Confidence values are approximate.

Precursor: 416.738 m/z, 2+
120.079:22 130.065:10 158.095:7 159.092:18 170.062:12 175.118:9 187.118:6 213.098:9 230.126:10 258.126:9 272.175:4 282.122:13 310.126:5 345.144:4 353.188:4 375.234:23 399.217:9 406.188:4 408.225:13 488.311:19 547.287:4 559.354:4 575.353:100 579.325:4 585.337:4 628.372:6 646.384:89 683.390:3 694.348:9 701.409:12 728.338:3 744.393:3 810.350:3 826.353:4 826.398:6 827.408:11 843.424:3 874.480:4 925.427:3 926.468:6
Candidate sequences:
1. WASILSR (confidence 0.99)
PTMs: none | Elemental formula: C38H61N11O10 | Share of listed intensity explained: 62% | Bond coverage: 5 of 6 | Precursor neutral mass: 831.461 Da | Order not fixed by the main ion series: L5-S6
Matched peaks: 575.353 = y5, 646.384 = y6, 375.234 = y3, 488.311 = y4, 159.092 = imm(W), 408.225 = prec-NH3²⁺, 230.126 = a2, 175.118 = y1, 258.126 = b2, 158.095 = y1-NH3, 628.372 = y6-H2O

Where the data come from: Taxon: Cyprinus carpio. Digest: trypsin. Instrument used: TripleTOF 5600.